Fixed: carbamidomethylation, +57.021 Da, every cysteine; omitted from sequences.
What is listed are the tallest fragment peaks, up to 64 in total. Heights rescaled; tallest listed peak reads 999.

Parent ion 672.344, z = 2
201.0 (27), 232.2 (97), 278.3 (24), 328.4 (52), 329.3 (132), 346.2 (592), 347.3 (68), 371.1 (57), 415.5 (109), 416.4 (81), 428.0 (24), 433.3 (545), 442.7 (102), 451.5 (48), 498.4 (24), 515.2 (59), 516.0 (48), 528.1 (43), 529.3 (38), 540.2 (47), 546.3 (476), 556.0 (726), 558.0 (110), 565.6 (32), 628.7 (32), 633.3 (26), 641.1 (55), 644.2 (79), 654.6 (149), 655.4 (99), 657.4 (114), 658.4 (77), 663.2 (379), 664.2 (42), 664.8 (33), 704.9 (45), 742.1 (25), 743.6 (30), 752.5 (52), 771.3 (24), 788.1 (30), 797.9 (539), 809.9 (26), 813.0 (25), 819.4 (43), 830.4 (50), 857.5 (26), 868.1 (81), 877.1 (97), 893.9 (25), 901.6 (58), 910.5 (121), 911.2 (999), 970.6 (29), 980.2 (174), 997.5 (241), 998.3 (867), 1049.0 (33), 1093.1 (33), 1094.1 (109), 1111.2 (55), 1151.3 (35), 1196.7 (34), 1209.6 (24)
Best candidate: (+42.01)-AAEEILELSNGR (very strong, 98%)
PTMs: acetylation on the N-terminus
Formula: C56H94N16O22
Calculated monoisotopic mass: 1342.6729 Da
Cleavages seen: 6 of 11
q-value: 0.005
Ions assigned:
| m/z | ion |
|---|---|
| 232.2 | y2 |
| 346.2 | y3 |
| 433.3 | y4 |
| 546.3 | y5 |
| 556.0 | b5 |
| 663.2 | precursor-H2O++ |
| 771.3 | y7-NH3 |
| 901.6 | y8 |
| 911.2 | b8 |
| 980.2 | b9-H2O |
| 998.3 | b9 |

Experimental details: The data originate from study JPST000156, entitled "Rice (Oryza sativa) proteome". The origin of the sample is Oryza sativa. Sample conditions: material: undifferentiated cultured cells; extract: tryptic digest; fraction: SCX fraction 1. Proteolysis was carried out with trypsin. Acquired on LTQ Orbitrap. Fragments were measured at unit resolution, so match them within 0.5 m/z.